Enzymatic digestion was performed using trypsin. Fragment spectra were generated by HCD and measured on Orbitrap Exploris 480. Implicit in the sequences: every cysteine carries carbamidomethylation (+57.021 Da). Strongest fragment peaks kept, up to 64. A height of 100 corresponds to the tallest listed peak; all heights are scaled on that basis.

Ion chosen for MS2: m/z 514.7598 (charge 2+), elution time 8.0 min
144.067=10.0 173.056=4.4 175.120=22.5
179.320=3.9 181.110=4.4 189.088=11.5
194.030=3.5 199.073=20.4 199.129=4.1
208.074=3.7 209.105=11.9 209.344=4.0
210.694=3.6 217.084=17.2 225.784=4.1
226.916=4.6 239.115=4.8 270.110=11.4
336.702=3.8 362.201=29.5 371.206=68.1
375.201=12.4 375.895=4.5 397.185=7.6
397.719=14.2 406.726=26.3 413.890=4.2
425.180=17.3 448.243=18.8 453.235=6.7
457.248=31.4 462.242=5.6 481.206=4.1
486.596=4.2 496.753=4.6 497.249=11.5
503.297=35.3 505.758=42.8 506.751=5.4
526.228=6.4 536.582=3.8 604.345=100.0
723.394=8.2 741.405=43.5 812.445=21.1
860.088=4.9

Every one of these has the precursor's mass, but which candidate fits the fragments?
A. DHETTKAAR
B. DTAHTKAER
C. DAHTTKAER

Answer B: DTAHTKAER. Compare the matched b and y ions: 2 for A, 12 for B and 7 for C.

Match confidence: very strong
Matched peaks:
y(1) 175.120
internal-AH-CO 181.110
a(2) 189.088
b(2)-H2O 199.073
internal-AH 209.105
b(2) 217.084
internal-HT 239.115
b(3)-H2O 270.110
y(6)-H2O^2+ 362.201
y(6)^2+ 371.206
y(3) 375.201
a(4) 397.185
y(7)-H2O^2+ 397.719
y(7)^2+ 406.726
b(4) 425.180
y(8)-H2O^2+ 448.243
y(8)^2+ 457.248
y(4) 503.297
p-H2O^2+ 505.758
b(5) 526.228
y(5) 604.345
y(6)-H2O 723.394
y(6) 741.405
y(7) 812.445